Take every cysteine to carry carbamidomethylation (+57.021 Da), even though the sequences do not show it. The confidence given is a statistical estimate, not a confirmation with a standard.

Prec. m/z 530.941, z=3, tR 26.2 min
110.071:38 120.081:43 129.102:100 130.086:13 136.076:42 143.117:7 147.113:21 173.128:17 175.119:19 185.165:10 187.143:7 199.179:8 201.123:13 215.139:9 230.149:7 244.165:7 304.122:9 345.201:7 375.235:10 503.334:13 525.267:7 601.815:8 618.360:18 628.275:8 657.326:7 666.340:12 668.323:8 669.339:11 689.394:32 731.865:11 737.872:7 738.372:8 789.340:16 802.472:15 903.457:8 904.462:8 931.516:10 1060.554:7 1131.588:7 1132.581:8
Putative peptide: KMEAAEEIADKLSR
Confidence: almost certain
Other possibilities: nothing close
Backbone bonds with an ion: 12 of 13
Protein: Prohibitin (pdam_00011584, A0A3M6THV7)
Residues: 240-253
Order taken from the database: L12-S13
Assignments:
689.394  y6+
175.119  y1+
618.360  y5+
789.340  b7+
802.472  y7+
503.334  y4+
666.340  y12++
731.865  y13++
375.235  y3+
931.516  y8+
601.815  y11++
525.267  precursor-NH3+++
1131.588  y10+
657.326  y12-H2O++
1060.554  y9+
345.201  y6++

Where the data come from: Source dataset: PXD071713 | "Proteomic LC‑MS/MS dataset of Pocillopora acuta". Source species: Pocillopora acuta. Sample conditions: material: whole larvae (pool of 10); time: stage 4 settler. The digest was prepared with trypsin. The instrument in this experiment was Q Exactive HF; ions were fragmented by HCD.